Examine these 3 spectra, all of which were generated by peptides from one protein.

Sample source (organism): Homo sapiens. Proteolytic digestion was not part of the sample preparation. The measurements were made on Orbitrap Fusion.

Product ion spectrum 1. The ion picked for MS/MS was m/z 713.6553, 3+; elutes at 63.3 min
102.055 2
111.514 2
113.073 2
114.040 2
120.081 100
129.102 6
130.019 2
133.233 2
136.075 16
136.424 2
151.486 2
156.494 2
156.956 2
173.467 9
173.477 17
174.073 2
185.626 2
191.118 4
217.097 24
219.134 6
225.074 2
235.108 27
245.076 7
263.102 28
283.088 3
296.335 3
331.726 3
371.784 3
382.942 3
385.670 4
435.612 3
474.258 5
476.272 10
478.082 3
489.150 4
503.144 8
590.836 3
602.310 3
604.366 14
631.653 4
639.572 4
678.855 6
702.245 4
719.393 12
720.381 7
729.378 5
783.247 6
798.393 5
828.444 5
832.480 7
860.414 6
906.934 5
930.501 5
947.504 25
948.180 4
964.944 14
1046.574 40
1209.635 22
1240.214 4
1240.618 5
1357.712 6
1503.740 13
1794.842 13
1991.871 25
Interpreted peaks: 219.134 = y2, 476.272 = y4, 604.366 = y5, 719.393 = y6, 832.480 = y7, 947.504 = y8, 474.258 = y8^2, 1046.574 = y9, 1209.635 = y10, 678.855 = y11^2, 1503.740 = y12, 1991.871 = y16, 263.102 = b2, 783.247 = b6, 235.108 = a2, 245.076 = internal DE, 489.150 = internal DEDE, 102.055 = imm E, 120.081 = imm F, 136.075 = imm Y
Best match: FDEDEM(ox)FYVDLDKKETV, secure, 99%

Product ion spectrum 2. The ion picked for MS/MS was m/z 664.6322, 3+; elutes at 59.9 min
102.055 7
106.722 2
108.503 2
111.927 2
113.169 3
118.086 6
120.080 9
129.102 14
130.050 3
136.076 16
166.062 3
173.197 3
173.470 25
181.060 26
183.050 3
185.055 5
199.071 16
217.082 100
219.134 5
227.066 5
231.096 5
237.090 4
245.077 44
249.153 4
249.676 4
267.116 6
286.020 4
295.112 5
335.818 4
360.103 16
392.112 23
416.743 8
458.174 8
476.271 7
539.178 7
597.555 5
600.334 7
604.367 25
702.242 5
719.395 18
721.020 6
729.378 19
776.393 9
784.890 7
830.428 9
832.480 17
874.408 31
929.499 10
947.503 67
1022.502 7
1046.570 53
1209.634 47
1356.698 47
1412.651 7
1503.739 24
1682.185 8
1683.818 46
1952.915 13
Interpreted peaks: 118.086 = y1, 219.134 = y2, 476.271 = y4, 604.367 = y5, 719.395 = y6, 832.480 = y7, 416.743 = y7^2, 947.503 = y8, 1046.570 = y9, 1209.634 = y10, 1356.698 = y11, 1503.739 = y12, 874.408 = y14^2, 245.077 = b2, 360.103 = b3, 929.499 = y8-18, 1683.818 = y14-64, 227.066 = b2-18, 217.082 = a2, 231.096 = internal ET, 267.116 = internal M(ox)F-28, 295.112 = internal M(ox)F, 392.112 = internal DEM(ox), 458.174 = internal M(ox)FY, 539.178 = internal DEM(ox)F, 102.055 = imm E, 120.080 = imm F, 136.076 = imm Y
Best match: DEDEM(ox)FYVDLDKKETV, secure, 99%

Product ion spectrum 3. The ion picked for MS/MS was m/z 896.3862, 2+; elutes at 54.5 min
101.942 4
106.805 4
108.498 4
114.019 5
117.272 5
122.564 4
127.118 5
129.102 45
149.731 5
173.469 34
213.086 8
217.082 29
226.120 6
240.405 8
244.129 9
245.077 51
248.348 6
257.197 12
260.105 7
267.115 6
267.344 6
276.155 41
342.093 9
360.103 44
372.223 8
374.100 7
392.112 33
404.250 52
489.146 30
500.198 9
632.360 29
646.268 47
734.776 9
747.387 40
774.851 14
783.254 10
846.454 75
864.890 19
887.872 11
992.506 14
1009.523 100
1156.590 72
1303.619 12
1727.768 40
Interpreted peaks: 276.155 = y2, 404.250 = y3, 632.360 = y5, 747.387 = y6, 846.454 = y7, 1009.523 = y8, 1156.590 = y9, 1303.619 = y10, 245.077 = b2, 360.103 = b3, 489.146 = b4, 783.254 = b6, 342.093 = b3-18, 217.082 = a2, 887.872 = parent-17^2, 244.129 = internal DK, 257.197 = internal KK, 372.223 = internal DKK, 374.100 = internal DEM(ox)-18, 392.112 = internal DEM(ox)
Best match: DEDEM(ox)FYVDLDKKE, secure, 99%

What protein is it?
HLA class II histocompatibility antigen, DP alpha 1 chain (HLA-DPA1, P20036).

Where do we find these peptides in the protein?
FDEDEMFYVDLDKKETV (57-73), DEDEMFYVDLDKKE (58-71), DEDEMFYVDLDKKETV (58-73).

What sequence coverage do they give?
Sequence coverage: 17/260 residues, 7%.